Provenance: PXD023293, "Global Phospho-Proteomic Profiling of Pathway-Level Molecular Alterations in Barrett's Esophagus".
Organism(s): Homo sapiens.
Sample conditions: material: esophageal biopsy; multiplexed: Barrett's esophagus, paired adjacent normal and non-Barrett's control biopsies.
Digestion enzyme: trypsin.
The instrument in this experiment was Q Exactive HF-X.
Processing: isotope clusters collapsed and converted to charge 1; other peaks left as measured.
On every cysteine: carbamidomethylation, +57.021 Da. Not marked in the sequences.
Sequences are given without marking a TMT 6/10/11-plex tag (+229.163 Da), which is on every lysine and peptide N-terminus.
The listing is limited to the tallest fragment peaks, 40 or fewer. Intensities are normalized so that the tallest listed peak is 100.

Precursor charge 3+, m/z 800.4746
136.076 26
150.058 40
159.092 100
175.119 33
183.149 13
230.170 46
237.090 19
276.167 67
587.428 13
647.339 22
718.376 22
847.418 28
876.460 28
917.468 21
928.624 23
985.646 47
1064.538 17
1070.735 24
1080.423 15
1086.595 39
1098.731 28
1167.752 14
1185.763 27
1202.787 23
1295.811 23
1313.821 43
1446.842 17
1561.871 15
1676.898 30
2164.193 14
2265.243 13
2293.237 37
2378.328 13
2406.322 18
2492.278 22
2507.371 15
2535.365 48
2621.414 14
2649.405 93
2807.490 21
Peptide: KIVEGISQPIWLVSDTR
Est. probability: 0.99
PTMs: only the fixed ones
Monoisotopic mass: 2398.3990 Da
Error: +1.2 ppm
Share of listed intensity explained: 47%
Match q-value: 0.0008
From protein: Phosphomevalonate kinase (PMVK, Q15126)
Taxon: Homo sapiens
Observed mass: 2398.402 Da
Residues the ladder does not order: I2-E4, P9-I10, W11-D15
What each peak is: {"159.092": "imm. W", "175.119": "y1", "230.170": "intact tag", "276.167": "y2", "587.428": "b1", "876.460": "y7", "928.624": "b4", "985.646": "b5", "1070.735": "a6", "1086.595": "y9", "1098.731": "b6", "1167.752": "b7-H2O", "1185.763": "b7", "1295.811": "b8-H2O", "1313.821": "b8"}